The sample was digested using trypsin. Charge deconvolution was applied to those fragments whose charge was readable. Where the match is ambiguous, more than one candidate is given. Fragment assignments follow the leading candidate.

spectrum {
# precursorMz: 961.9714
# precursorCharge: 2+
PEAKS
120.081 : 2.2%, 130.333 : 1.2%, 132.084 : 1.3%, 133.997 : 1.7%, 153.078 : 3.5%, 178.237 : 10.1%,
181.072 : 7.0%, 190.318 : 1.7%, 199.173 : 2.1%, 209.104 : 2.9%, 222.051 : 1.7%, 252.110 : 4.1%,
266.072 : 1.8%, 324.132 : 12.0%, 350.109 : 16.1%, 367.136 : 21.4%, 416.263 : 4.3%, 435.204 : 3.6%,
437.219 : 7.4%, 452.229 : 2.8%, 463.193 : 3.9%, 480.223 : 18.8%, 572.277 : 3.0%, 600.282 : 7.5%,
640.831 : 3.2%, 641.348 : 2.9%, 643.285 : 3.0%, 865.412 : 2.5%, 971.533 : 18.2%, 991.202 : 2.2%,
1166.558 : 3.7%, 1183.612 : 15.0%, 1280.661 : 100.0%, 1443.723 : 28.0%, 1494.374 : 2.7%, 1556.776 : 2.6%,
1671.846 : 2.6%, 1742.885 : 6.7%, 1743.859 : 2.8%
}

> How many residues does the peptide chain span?
It has 16 residues.

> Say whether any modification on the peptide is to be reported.
Yes. On the peptide: carbamylation on the N-terminus.

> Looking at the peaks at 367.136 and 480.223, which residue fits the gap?
The gap amounts to 113.087; the matching residue is leucine or isoleucine (L/I) at residue mass 113.084.

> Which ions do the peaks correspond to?
153.078 is a1; 181.072 is b1; 252.110 is b2; 367.136 is b3; 416.263 is y3; 452.229 is a4; 480.223 is b4; 640.831 is y11++; 641.348 is y5-H2O; 643.285 is b5; 971.533 is y8; 1183.612 is y10; 1280.661 is y11; 1443.723 is y12; 1671.846 is y14; 1742.885 is y15

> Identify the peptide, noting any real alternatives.
#1 [+43.0058]-HADIYPPDAQLQDIQR [highly likely, 85%]